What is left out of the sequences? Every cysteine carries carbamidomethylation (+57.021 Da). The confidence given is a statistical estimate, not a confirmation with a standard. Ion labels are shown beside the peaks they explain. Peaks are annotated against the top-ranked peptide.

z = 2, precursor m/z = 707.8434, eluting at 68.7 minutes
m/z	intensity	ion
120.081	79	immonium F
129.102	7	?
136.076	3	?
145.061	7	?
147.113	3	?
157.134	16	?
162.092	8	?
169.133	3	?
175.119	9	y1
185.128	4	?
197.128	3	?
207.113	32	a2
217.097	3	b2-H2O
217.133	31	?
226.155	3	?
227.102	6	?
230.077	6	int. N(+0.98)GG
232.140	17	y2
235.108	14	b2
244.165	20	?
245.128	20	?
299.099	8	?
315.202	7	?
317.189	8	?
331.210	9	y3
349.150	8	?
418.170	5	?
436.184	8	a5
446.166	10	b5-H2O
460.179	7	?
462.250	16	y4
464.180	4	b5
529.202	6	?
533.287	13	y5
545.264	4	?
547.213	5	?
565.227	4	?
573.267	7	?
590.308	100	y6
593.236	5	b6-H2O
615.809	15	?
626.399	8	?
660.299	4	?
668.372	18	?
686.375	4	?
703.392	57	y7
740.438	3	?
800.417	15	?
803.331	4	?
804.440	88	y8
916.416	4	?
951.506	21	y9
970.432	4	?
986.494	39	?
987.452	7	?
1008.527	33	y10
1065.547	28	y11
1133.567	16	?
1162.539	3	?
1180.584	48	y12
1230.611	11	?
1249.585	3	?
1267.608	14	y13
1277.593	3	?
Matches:
#1 FSN(+0.98)GGFTLGAMVGR, 99%
Theoretical neutral mass: 1413.6711 Da
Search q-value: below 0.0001
Protein: MYG1 protein (SMACR_06284, A0A8S9A3L3)
Location: 164-177
Species: Sordaria macrospora

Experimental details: Sample organism: Sordaria macrospora. Recorded for this sample: strain: R19027 (wild type); genotype: wild type; genome: PRJNA391581; material: mycelium; time: 7 days; medium: BMM liquid medium; method: trypsin digestion, pH 8. The digestion used trypsin.